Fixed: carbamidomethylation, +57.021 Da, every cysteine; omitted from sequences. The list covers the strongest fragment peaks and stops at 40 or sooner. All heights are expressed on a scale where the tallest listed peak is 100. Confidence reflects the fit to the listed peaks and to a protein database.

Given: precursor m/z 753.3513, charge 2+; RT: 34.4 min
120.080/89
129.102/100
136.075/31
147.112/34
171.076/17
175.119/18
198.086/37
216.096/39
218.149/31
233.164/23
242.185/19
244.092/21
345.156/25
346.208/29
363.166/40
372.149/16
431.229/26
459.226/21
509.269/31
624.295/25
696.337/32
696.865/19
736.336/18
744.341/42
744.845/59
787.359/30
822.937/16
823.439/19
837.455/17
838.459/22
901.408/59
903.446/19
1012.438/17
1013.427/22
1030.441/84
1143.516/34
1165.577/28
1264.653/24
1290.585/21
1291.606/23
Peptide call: QSFIENYDYQAK
P(correct): 0.99
Close rivals: none in contention
Elemental formula: C68H96N16O23 | Precursor mass error: +3.1 ppm | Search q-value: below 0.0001 | Protein match: Calponin-homology (CH) domain-containing protein (aspm-1, O17666) | Position in protein: 340-351 | Taxon: Caenorhabditis elegans | Measured neutral mass: 1504.688 Da | Residues the ladder does not order: Q1-S2
Ion assignments: 147.112 (y(1)) | 218.149 (y(2)) | 346.208 (y(3)) | 509.269 (y(4)) | 624.295 (y(5)) | 787.359 (y(6)) | 901.408 (y(7)) | 1030.441 (y(8)) | 1143.516 (y(9)) | 1290.585 (y(10)) | 216.096 (b(2)) | 363.166 (b(3)) | 129.102 (y(1)-H2O) | 1012.438 (y(8)-H2O) | 1013.427 (y(8)-NH3) | 198.086 (b(2)-H2O) | 345.156 (b(3)-H2O) | 459.226 (b(4)-NH3) | 744.341 (prec-H2O 2+) | 244.092 (int EN) | 120.080 (immonium F) | 136.075 (immonium Y) | 744.845 (prec-H2O 2+ isotope)

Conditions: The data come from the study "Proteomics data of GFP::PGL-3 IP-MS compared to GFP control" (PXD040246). Taxonomy: Caenorhabditis elegans. Conditions of this sample: material: embryos; treatment: heat stress (26 °C); extract: GFP-Trap immunoprecipitation. Protease used: trypsin. Which instrument and fragmentation? Orbitrap Exploris 480 and HCD.